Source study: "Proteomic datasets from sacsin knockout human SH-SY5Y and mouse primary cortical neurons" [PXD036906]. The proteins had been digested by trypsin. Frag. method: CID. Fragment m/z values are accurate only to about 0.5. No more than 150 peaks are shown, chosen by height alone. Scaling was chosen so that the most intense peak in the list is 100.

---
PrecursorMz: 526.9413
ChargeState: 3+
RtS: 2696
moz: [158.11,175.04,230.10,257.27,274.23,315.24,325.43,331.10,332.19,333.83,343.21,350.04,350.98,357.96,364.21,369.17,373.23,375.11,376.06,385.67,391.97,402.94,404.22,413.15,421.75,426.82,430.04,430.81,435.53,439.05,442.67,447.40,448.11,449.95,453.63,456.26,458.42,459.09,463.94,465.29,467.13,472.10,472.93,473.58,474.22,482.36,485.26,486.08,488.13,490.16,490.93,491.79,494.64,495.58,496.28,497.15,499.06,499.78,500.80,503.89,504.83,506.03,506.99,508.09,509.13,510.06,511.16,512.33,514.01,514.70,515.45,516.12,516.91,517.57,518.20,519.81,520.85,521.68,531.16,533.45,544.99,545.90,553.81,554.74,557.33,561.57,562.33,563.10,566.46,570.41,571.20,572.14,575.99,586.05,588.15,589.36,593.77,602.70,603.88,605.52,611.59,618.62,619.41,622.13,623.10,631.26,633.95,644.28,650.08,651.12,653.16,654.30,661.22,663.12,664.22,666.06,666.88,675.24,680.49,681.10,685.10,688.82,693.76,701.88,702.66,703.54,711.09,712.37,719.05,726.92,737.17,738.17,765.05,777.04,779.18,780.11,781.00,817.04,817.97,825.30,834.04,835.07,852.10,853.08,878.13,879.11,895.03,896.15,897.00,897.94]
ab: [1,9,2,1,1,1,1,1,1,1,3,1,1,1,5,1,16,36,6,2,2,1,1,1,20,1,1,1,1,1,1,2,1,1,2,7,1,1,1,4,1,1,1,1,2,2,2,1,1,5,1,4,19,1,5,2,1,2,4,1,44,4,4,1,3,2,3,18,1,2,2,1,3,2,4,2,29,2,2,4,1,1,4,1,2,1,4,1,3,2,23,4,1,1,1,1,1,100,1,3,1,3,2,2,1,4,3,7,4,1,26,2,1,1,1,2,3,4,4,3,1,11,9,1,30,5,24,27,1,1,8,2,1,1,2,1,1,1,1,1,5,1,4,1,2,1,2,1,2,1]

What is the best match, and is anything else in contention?
* (tmt)-LLDRDSC(cam)DTVR (0.99)

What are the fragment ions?
y1: 175.04
b1: 343.21
y3: 375.11
y3 M+1: 376.06
b5²⁺: 421.75
b2: 456.26
b6²⁺: 465.29
y4: 490.16
y8²⁺: 504.83
precursor-H2O³⁺: 520.85
y9²⁺: 562.33
b3: 571.20
b3 M+1: 572.14
b8²⁺: 602.70
b9²⁺: 653.16
b10-H2O²⁺: 693.76
b10²⁺: 702.66
y6: 737.17
y6 M+1: 738.17